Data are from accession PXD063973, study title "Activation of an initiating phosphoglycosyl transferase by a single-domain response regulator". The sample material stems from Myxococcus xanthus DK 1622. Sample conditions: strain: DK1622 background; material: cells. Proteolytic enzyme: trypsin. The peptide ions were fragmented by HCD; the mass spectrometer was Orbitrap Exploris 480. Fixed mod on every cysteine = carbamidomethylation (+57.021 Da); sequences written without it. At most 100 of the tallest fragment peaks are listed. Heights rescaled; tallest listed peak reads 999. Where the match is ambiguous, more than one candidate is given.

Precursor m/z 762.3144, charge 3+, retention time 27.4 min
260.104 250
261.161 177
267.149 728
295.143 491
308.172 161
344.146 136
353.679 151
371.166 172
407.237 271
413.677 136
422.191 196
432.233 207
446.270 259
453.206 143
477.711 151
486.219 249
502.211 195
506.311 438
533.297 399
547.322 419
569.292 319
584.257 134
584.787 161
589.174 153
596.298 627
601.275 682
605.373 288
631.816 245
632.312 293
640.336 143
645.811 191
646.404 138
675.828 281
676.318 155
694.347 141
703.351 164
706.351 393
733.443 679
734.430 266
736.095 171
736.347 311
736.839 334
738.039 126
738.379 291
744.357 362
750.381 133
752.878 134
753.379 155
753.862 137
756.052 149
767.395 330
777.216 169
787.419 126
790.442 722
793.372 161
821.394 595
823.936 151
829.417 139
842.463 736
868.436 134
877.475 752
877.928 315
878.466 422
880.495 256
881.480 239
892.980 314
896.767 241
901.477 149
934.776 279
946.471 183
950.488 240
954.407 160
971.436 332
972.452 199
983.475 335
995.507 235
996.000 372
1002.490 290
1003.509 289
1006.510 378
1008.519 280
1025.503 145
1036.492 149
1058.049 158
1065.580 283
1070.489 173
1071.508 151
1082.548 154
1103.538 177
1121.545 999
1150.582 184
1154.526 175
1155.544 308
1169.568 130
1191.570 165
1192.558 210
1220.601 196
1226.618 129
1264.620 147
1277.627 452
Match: MQQNVNQQVGMDGGDEDFAAM - medium
Neutral mass: 2283.921 Da
Assignments: 260.10 b2, 502.21 b4, 601.28 b5, 971.44 b8, 1070.49 b9, 584.26 b5-NH3, 954.41 b8-NH3